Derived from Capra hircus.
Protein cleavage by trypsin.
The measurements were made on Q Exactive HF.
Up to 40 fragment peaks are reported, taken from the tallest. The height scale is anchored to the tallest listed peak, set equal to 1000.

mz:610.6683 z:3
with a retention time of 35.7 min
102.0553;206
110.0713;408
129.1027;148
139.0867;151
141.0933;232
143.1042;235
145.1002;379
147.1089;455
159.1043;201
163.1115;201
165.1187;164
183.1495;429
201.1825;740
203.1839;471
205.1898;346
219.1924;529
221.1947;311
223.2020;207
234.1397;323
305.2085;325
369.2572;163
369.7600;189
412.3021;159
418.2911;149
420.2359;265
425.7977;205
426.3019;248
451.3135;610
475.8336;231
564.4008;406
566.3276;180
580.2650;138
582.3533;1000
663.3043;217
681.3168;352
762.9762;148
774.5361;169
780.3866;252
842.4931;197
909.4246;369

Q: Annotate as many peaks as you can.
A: 102.0553 [Imm-E]; 420.2359 [b_1]; 451.3135 [y_1]; 564.4008 [y_2]; 580.2650 [b_2]; 663.3043 [b_3-18]; 681.3168 [b_3]; 774.5361 [y_4]; 780.3866 [b_4]; 909.4246 [b_5]

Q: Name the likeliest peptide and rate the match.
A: (+304.21)-DC(+57.02)TVEM(+15.99)PILK(+304.21)
P(correct): 99%
Lower-ranked matches: none

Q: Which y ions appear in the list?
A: y1, y2 and y4.